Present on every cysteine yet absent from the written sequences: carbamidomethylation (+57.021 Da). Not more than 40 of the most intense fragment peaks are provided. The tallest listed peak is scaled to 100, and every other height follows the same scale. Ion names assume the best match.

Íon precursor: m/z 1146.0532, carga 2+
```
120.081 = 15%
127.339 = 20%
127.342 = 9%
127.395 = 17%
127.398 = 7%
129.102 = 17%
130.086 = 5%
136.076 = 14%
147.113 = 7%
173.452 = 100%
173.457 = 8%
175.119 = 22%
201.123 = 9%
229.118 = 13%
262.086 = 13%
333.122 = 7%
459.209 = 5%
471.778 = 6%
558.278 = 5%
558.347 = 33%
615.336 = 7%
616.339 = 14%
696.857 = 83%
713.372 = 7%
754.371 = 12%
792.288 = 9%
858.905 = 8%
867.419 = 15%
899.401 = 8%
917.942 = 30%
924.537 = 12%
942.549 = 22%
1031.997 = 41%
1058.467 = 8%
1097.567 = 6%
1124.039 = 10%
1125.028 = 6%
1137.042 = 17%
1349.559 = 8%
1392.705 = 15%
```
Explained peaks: 175.119 [y(1) +R], 558.347 [y(4) +LNR], 942.549 [y(8)], 1392.705 [y(12)], 696.857 [y(12)^2], 754.371 [y(13)^2 +D], 867.419 [y(15)^2 +PE], 917.942 [y(16)^2 +T], 1031.997 [y(18)^2 +VE], 229.118 [b(2) +VE], 558.278 [b(5) +VET], 899.401 [b(8) +PED], 1349.559 [b(12)], 713.372 [y(6)-17], 924.537 [y(8)-18], 1097.567 [y(10)-17], 858.905 [y(15)-17^2], 201.123 [a(2)], 1137.042 [parent-18^2], 459.209 [internal-EVET], 120.081 [imm(F)]
Match: VEVETPEDFMGDVIGDLNRR (fairly confident)
Modifications: none; Chemical formula: C97H155N27O35S; Calculated mass: 2290.0900 Da; Mass error: +0.8 ppm; Share of listed intensity explained: 58%; Cleavages seen: 8 of 19; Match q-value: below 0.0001; Protein match: Elongation factor G (fusA, A0AA86AJA1); Residues: 607-626; Precursor neutral mass: 2290.092 Da; Residues whose order the peaks leave open: V1-E2, V3-E4, P6-E7, F9-D12, V13-D16, L17-R19

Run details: Species in the dataset: Sulfurospirillum multivorans and Sulfurospirillum cavolei NBRC 109482. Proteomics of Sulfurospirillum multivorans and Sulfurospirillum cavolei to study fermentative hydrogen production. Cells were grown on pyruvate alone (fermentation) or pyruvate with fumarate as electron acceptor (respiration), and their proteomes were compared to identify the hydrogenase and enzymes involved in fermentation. Proteins were cut into peptides with trypsin. The instrument was Orbitrap Fusion, and the fragmentation method was HCD.